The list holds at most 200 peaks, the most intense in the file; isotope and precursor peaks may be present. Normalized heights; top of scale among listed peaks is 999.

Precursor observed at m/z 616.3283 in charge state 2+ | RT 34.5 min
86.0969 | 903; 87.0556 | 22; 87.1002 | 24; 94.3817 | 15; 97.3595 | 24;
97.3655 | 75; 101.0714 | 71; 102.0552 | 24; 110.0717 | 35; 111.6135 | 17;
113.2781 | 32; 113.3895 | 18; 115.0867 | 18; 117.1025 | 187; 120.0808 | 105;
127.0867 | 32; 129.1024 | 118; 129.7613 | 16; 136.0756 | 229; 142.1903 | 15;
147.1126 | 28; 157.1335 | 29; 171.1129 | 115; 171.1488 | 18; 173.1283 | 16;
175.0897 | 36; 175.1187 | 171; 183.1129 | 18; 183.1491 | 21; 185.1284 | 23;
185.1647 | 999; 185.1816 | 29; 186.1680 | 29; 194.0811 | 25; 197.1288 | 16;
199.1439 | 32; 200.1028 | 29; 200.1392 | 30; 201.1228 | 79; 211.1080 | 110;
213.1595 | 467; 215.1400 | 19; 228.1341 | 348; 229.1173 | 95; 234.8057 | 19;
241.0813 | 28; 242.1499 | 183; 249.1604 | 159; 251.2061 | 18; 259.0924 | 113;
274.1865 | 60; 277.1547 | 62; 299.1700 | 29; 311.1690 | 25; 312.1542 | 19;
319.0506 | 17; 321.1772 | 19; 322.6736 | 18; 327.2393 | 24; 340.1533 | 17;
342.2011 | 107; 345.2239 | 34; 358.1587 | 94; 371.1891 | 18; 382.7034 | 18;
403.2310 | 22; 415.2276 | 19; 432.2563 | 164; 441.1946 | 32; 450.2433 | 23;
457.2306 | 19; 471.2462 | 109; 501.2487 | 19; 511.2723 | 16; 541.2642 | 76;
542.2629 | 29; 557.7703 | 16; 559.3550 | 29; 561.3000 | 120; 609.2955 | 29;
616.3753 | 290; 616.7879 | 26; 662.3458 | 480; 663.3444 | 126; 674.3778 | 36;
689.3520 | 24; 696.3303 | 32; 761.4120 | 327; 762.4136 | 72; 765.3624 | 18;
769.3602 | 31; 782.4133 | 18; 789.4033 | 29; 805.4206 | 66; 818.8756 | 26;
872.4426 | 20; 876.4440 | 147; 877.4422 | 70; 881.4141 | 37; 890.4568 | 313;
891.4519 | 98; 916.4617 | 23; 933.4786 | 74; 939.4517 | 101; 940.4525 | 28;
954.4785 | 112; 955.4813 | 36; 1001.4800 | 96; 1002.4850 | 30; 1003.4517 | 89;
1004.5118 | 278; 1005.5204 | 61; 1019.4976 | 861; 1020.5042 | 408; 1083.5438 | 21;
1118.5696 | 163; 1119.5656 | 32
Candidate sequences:
#1 IVEEVTESGLR (almost certain)
Molecular formula: C52H90N14O20
Monoisotopic mass: 1230.6456 Da
Precursor error: -2.9 ppm
Cleavages seen: 9 of 10
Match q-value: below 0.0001
Protein match: Formate dehydrogenase beta subunit (Pden_2857, A1B5Z7)
Species: Paracoccus denitrificans
Observed mass: 1230.642 Da
Order not fixed by the main ion series: G9-L10
What each peak is:
- 86.10: immonium L/I
- 87.10: immonium L/I iso1
- 102.06: immonium E
- 171.11: internal GL
- 173.13: internal VT-CO
- 175.12: y1
- 183.11: internal VT-H2O
- 185.16: a2
- 186.17: a2 iso1
- 201.12: internal VT
- 211.11: internal VE-H2O
- 213.16: b2
- 229.12: internal VE
- 241.08: internal EE-H2O
- 259.09: internal EE
- 322.67: y6-H2O++
- 342.20: b3
- 345.22: y3
- 358.16: internal VEE
- 415.23: y4-NH3
- 432.26: y4
- 457.23: internal VEEV
- 471.25: b4
- 501.25: y9-H2O++
- 561.30: y5
- 662.35: y6
- 663.34: y6 iso1
- 761.41: y7
- 762.41: y7 iso1
- 872.44: y8-H2O
- 890.46: y8
- 1001.48: y9-H2O
- 1002.49: y9-H2O iso1
- 1019.50: y9
- 1020.50: y9 iso1
- 1118.57: y10
- 1119.57: y10 iso1
Probably mixed in: VQAQMDTVIAR/2 at m/z 616.32, with b2 228.13, b3 299.17, y5 559.36, y6 674.38, y7 805.42, y8 933.48, y9 1004.51

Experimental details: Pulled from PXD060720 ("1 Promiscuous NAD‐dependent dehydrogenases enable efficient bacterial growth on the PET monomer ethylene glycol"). The sample derives from Paracoccus denitrificans SD1. Conditions of this sample: material: cells. The proteins had been digested by trypsin. Fragmentation: HCD; instrument: Orbitrap Exploris 480.